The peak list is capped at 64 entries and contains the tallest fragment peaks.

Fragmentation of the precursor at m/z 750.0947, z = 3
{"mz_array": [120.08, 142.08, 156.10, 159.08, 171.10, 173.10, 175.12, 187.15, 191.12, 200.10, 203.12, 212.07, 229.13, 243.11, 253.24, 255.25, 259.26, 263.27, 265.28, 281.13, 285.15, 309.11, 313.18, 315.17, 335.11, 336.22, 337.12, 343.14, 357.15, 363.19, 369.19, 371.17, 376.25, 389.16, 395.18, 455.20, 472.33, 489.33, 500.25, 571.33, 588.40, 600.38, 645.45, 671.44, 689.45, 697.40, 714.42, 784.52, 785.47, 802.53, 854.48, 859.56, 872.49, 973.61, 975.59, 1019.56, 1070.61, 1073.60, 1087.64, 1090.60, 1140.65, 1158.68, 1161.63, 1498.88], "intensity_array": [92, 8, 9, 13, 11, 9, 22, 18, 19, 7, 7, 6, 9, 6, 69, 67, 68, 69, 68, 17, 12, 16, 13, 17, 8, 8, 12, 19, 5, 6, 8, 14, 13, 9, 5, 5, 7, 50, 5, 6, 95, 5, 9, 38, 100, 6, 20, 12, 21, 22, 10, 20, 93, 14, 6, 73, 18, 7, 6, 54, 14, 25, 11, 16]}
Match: [+304.2071]-ALVTLGNNAAFSANQAIIR
Posterior probability: 99%
Mods: a TMTpro tag on the N-terminus
Monoisotopic mass: 2247.2660 Da
Mass error: -1.7 ppm
Explained intensity: 56%
Bond coverage: 16 of 18
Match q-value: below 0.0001
Precursor neutral mass: 2247.262 Da
Residues whose order the peaks leave open: A16-I18
Matched peaks: 175.12 = y1, 472.33 = y4, 600.38 = y5, 714.42 = y6, 785.47 = y7, 872.49 = y8, 1019.56 = y9, 1090.60 = y10, 1161.63 = y11, 376.25 = b1, 489.33 = b2, 588.40 = b3, 689.45 = b4, 802.53 = b5, 859.56 = b6, 973.61 = b7, 1087.64 = b8, 1158.68 = b9, 697.40 = y6-NH3, 854.48 = y8-H2O, 671.44 = b4-H2O, 784.52 = b5-H2O, 1070.61 = b8-NH3, 200.10 = internal QA, 243.11 = internal NQ, 285.15 = internal LGN, 357.15 = internal GNNA, 120.08 = immonium F

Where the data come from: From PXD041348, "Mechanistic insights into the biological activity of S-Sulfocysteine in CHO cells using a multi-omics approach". Organism of origin: Cricetulus griseus. The sample: run type: fraction series; strain: CHO-K1 GS; material: cells; extract: tryptic peptides, high pH reversed-phase fraction; fraction: fraction 4. The protease used was trypsin. The experiment used timsTOF Pro as its mass spectrometer.